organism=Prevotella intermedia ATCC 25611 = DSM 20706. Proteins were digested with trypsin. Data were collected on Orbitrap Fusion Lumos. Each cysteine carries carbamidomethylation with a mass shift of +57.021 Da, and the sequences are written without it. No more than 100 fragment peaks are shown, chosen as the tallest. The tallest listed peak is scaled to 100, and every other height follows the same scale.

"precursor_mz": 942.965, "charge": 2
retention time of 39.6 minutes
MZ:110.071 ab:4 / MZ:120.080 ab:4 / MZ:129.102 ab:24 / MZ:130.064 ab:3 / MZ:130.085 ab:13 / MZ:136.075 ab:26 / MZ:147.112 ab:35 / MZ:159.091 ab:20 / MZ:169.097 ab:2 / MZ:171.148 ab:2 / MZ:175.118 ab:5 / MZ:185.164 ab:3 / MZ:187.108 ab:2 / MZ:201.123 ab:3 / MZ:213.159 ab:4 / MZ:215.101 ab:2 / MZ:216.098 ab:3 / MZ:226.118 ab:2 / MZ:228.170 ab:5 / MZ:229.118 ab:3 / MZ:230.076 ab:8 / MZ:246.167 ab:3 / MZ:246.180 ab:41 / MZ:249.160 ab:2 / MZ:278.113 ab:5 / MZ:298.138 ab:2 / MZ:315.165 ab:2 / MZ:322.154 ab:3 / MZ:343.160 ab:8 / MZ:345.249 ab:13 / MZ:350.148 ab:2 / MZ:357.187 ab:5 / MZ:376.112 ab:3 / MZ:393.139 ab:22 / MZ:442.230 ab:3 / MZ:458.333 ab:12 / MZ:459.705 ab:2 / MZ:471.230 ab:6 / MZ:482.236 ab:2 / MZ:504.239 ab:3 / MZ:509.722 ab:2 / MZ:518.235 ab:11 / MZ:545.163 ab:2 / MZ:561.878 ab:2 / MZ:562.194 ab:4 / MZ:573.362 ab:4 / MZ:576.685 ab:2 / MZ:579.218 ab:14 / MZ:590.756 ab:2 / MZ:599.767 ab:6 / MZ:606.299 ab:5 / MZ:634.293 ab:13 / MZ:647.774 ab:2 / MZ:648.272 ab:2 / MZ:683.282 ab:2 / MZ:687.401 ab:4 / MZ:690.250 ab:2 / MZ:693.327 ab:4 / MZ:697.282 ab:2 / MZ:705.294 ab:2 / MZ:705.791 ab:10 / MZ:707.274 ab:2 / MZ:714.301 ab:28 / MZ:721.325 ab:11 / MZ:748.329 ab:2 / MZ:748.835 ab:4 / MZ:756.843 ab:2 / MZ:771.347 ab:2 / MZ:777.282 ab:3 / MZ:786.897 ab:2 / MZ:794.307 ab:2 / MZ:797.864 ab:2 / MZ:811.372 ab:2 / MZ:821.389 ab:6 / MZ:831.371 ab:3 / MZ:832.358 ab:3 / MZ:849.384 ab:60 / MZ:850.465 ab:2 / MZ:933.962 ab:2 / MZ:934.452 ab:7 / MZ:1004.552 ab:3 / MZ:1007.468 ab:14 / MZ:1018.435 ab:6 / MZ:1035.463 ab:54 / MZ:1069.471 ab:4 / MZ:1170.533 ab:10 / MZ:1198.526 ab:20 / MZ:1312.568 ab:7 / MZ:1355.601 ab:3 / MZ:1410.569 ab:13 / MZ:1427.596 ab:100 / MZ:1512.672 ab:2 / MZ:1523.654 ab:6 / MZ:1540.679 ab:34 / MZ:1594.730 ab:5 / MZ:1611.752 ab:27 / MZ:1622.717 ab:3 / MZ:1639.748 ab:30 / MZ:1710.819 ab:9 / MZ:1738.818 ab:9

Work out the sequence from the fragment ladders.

The precursor at m/z 942.965, charge 2+, has a neutral mass of 1883.915 Da.

With water plus a proton (19.018) as the starting point, the y ladder from the C-terminus reads:
y1 147.112: +128.094 = K
y2 246.180: +99.068 = V
y3 345.249: +99.069 = V
y4 458.333: +113.084 = L/I
y5 573.362: +115.029 = D
y6 687.401: +114.039 = N
y7 850.465: +163.064 = Y
Spacing between the final y ion and MH+: 1034.46 = an unresolved gap

The b ions, taken from the N-terminus, build up from a proton (1.007):
b 357.187: +356.180 = an unresolved gap
b 471.230: +114.043 = N
b 634.293: +163.063 = Y
b 721.325: +87.032 = S
b 849.384: +128.059 = Q
b 1035.463: +186.079 = W
b 1198.526: +163.063 = Y
b 1312.568: +114.042 = N
b 1427.596: +115.028 = D
b 1540.679: +113.083 = L/I
b 1639.748: +99.069 = V
b 1738.818: +99.070 = V
Delta (MH+ - H2O - last b): 128.09 = K

Result: <356.180>NYSQWYNDLVVK, incomplete where a mass is shown. Mass does not tell L from I, so L stands for either.

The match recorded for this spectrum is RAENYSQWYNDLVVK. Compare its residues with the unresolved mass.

- RAE: calculated 356.181, observed 356.180
The whole peptide comes to 1883.917 Da, against 1883.915 measured.

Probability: 99%
What each peak is: y1-H2O at 129.102; y1-NH3 at 130.085; imm. Y at 136.075; y1 at 147.112; imm. W at 159.091; internal-LV-CO at 185.164; internal-DL-CO at 201.123; internal-LV at 213.159; internal-SQ at 216.098; y2-H2O at 228.170; internal-DL at 229.118; internal-ND at 230.076; y2 at 246.180; internal-NY at 278.113; internal-WY-CO at 322.154; internal-NDL at 343.160; y3 at 345.249; internal-WY at 350.148; b3 at 357.187; internal-YND at 393.139; internal-NDLV at 442.230; y4 at 458.333; b4 at 471.230; b8-NH3^2 at 509.722; b8^2 at 518.235; y5 at 573.362; internal-WYND at 579.218; b9-H2O^2 at 590.756; b9^2 at 599.767; a5 at 606.299; b5 at 634.293; b10-NH3^2 at 648.272; y6 at 687.401; a6 at 693.327; b11-H2O^2 at 705.294; b11-NH3^2 at 705.791; b11^2 at 714.301; b6 at 721.325; b13-H2O^2 at 811.372; a7 at 821.389; b7-H2O at 831.371; b7-NH3 at 832.358; b7 at 849.384; y7 at 850.465; p-H2O^2 at 933.962; p-NH3^2 at 934.452; a8 at 1007.468; b8-NH3 at 1018.435; b8 at 1035.463; a9 at 1170.533; b9 at 1198.526; b10 at 1312.568; b11-NH3 at 1410.569; b11 at 1427.596; b12-NH3 at 1523.654; b12 at 1540.679; a13 at 1611.752; b13-NH3 at 1622.717; b13 at 1639.748; y14-H2O at 1710.819; b14 at 1738.818